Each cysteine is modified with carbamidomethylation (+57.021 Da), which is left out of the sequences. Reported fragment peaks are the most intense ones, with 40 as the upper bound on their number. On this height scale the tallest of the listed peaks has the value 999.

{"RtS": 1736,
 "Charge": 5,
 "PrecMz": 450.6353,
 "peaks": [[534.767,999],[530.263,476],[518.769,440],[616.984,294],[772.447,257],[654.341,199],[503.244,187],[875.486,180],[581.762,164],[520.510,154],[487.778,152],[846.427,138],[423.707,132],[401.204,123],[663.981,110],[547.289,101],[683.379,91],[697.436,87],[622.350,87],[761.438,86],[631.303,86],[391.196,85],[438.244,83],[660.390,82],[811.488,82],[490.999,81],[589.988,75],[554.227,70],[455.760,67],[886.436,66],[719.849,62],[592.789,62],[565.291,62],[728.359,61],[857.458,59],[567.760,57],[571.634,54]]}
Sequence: IGTEHEKFGFEVNTLRPM(ox)K
Estimated probability: 90%
Could also be: none
Theoretical neutral mass: 2248.1310 Da | Precursor neutral mass: 2248.140 Da | Stretches of unproven order: I1-E4, H5-F8, G9-E11, L15-R16, P17-K19
Labelled peaks: 391.196 [y3], 660.390 [y5], 761.438 [y6], 875.486 [y7], 438.244 [y7(2+)], 487.778 [y8(2+)], 654.341 [y11(2+)], 616.984 [y15(3+)], 401.204 [b4], 697.436 [y6-CH4SO], 857.458 [y7-H2O], 622.350 [y11-CH4SO(2+)]

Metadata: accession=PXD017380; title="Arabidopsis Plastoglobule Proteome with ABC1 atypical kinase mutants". The sample originates from Arabidopsis thaliana. Conditions of this sample: strain: Col-0; time: 2.5 weeks growth; medium: soil, 16 hour photoperiod. Proteins were subjected to digestion with trypsin. Data were collected on Q Exactive.